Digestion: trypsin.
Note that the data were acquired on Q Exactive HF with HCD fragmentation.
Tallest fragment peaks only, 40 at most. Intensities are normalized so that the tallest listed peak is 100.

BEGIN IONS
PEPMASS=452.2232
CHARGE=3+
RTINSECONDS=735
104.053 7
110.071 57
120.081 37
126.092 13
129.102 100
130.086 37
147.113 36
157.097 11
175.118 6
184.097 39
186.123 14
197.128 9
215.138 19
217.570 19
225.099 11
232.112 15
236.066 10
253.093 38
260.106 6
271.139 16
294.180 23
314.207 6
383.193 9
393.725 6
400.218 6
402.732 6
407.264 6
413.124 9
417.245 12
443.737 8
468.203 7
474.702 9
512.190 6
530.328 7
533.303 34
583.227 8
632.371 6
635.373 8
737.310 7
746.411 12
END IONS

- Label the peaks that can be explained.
  147.11 (y1), 294.18 (y2), 407.26 (y3), 635.37 (y4), 253.09 (b2), 413.12 (b3), 512.19 (b4), 583.23 (b5), 474.70 (b7^2+), 129.10 (y1-H2O), 130.09 (y1-NH3), 225.10 (a2), 232.11 (int C(cam)V-CO), 260.11 (int C(cam)V), 468.20 (int HC(cam)VA), 110.07 (H immonium), 120.08 (F immonium)

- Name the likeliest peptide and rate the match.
  DHC(cam)VAHK(succ)LFK (confidence 99%)
Probable co-eluting peptide: GVNVSALSR (2+), giving 157.10 (b2), 175.12 (y1), 271.14 (b3), 533.30 (y5), 632.37 (y6), 746.41 (y7)